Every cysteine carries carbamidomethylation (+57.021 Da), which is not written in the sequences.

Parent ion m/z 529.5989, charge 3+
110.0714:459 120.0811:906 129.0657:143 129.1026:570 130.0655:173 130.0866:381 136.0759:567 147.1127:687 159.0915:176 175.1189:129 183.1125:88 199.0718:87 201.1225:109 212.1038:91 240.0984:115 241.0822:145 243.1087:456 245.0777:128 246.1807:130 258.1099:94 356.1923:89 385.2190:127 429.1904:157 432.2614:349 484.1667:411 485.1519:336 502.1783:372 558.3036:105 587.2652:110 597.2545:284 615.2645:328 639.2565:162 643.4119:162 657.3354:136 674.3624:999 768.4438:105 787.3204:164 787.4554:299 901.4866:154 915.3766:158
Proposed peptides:
1) QEEDLANINQWVK, probability 99%
Molecular formula: C69H107N19O24; Precursor mass error: +0.8 ppm; Matched intensity: 65%; Bond coverage: 9 of 12; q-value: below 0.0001; Order not fixed by the main ion series: Q1-E2, E3-D4, N9-Q10
Marked peaks:
  129.1026 y1-H2O
  130.0866 y1-NH3
  147.1127 y1
  159.0915 W immonium
  240.0984 b2-H2O
  241.0822 b2-NH3
  243.1087 internal NQ
  245.0777 internal ED
  246.1807 y2
  258.1099 b2
  356.1923 internal INQ
  429.1904 internal NQW
  432.2614 y3
  484.1667 b4-H2O
  485.1519 b4-NH3
  502.1783 b4
  587.2652 a5
  597.2545 b5-H2O
  615.2645 b5
  657.3354 y5-NH3
  674.3624 y5
  787.4554 y6
  901.4866 y7

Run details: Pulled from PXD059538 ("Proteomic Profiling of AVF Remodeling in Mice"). Source species: Mus musculus. Recorded for this sample: material: inferior vena cava tissue; time: postoperative day 7. Protease used: trypsin. Note that the instrument was Q Exactive HF.